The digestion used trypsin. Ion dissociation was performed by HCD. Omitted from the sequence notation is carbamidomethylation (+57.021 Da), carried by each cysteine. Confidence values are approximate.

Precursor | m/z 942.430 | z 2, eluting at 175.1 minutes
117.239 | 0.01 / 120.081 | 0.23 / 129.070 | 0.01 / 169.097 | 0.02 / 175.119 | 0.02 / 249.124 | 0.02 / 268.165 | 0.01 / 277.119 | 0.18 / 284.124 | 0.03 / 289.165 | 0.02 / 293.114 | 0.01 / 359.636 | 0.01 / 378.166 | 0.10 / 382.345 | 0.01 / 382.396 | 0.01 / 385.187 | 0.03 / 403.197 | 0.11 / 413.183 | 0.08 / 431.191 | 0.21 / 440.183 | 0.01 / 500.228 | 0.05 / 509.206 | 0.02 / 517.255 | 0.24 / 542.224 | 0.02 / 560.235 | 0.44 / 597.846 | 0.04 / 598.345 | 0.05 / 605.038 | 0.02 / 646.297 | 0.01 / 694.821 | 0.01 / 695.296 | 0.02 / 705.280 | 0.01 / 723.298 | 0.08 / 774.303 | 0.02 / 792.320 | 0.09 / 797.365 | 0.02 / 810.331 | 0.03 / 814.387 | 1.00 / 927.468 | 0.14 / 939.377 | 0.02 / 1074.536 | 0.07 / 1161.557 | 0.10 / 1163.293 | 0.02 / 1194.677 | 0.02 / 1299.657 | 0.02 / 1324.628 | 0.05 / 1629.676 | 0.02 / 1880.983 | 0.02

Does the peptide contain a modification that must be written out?
Yes. The peptide carries the following: cyclisation to pyroglutamate on the N-terminus.

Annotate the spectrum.
y1 +R = 175.119, y3 +GG = 289.165, y5 +PM = 517.255, y6 +E = 646.297, y8 +PA = 814.387, y9 +I = 927.468, y10 +F = 1074.536, y12 +YS = 1324.628, b3 +(pyro)-QAT = 284.124, b4 +F = 431.191, b5 +E = 560.235, b6 +Y = 723.298, b7 +S = 810.331, y5-NH3 = 500.228, y8-NH3 = 797.365, b4-H2O = 413.183, b5-H2O = 542.224, b7-H2O = 792.320, a4 = 403.197, PA internal = 169.097, TF internal = 249.124, FE internal = 277.119, EY internal = 293.114, TFE internal = 378.166, FEY internal = 440.183, imm. F = 120.081

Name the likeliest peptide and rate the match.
{"(pyro)-QATFEYSFIPAEPMGGR": 0.99}

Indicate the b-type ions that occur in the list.
b3, b4, b5, b6 and b7.